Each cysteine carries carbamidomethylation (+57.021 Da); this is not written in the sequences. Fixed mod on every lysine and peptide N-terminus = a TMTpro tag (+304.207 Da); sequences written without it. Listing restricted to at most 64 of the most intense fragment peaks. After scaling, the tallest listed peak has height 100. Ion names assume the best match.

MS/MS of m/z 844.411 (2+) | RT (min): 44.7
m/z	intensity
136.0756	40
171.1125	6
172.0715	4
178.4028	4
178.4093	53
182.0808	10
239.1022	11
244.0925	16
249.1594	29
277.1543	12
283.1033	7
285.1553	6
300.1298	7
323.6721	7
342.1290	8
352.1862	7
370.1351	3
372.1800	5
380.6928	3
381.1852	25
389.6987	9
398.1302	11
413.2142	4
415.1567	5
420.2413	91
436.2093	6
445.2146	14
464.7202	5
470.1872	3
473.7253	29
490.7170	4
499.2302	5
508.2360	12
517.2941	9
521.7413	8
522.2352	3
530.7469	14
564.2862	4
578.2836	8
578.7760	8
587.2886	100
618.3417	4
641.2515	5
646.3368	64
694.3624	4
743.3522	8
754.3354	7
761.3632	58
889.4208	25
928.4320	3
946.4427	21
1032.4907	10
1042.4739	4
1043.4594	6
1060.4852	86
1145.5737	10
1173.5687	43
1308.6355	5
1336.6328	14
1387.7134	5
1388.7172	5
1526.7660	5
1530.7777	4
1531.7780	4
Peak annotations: 182.0808 = y1, 239.1022 = y2, 352.1862 = y3, 1042.4739 = y9, 420.2413 = b1, 517.2941 = b2, 646.3368 = b3, 761.3632 = b4, 889.4208 = b5, 946.4427 = b6, 1060.4852 = b7, 1173.5687 = b8, 1336.6328 = b9, 743.3522 = b4-H2O, 928.4320 = b6-H2O, 1043.4594 = b7-NH3, 618.3417 = a3, 1032.4907 = a7, 1145.5737 = a8, 1308.6355 = a9, 171.1125 = int IG, 172.0715 = int GN, 244.0925 = int DQ, 249.1594 = int LY-CO, 277.1543 = int LY, 285.1553 = int GNL, 300.1298 = int QGN, 342.1290 = int PED, 413.2142 = int QGNL, 415.1567 = int DQGN, 470.1872 = int PEDQ, 641.2515 = int PEDQGN, 136.0756 = imm. Y
Best match: DPEDQGNLYIGY
Match probability: 0.99
Modifications: only the fixed ones; Molecular formula: C69[13C]7H111N15[15N]2O26; Explained intensity: 62%; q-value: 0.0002; From protein: Integrin alpha-3 (ITGA3, P26006); Location: 241-252; Species: Homo sapiens; Measured neutral mass: 1686.807 Da; Order not shown by the fragments: none

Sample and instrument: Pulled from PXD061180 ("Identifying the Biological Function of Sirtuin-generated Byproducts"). The specimen is from Homo sapiens. Sample conditions: strain: HCT116; material: cell lysate; extract: soluble fraction after 48-58 °C heat gradient; multiplexed treatments: water control, O-acetyl-ADP-ribose, ADP-ribose, nicotinamide, NAD, AMP (1 mM each). Proteins were cut into peptides with trypsin. Instrument: Orbitrap Fusion Lumos (fragmentation by HCD).